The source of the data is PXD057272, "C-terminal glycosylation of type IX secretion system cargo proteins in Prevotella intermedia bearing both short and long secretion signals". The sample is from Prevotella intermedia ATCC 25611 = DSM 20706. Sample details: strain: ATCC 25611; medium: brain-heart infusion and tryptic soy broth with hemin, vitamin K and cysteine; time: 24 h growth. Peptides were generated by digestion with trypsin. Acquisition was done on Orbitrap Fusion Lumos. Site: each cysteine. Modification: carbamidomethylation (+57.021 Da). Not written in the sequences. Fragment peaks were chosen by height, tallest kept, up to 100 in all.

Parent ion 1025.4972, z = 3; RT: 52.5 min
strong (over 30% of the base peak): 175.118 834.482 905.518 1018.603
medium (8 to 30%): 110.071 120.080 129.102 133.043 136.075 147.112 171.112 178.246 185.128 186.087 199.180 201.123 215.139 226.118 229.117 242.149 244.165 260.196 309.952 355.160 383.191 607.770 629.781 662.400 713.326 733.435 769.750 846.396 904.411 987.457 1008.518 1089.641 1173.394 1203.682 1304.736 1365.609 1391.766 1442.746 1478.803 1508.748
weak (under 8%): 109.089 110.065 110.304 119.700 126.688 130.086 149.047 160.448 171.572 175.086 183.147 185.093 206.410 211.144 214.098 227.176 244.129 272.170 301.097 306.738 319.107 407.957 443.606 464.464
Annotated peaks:
905.518  y8
1018.603  y9
175.118  y1
834.482  y7
1203.682  y11
120.080  Imm-F
1089.641  y10
733.435  y6
1478.803  y14
1365.609  b13
1304.736  y12
1391.766  y13
662.400  y5
904.411  b8
226.118  internal-ATA-18
110.071  Imm-H
199.180  internal-LI-28
186.087  internal-NA
185.128  internal-AI
987.457  b9-18
133.043  Imm-C(cam)
244.129  internal-ATA
301.097  internal-SAC-18
319.107  internal-SAC
227.176  internal-LI
Hits:
#1 FGFHGPNFTTTSACASSTNAIATAFNLIR | 90%
Mods: only the fixed ones
Theoretical neutral mass: 3073.4716 Da
Bond coverage: 13 of 28
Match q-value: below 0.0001
Protein: 3-oxoacyl-[acyl-carrier-protein] synthase 2 (fabF, A0A2D3LI89)
Protein positions: 153-181
Taxon: Prevotella intermedia
Measured neutral mass: 3073.470 Da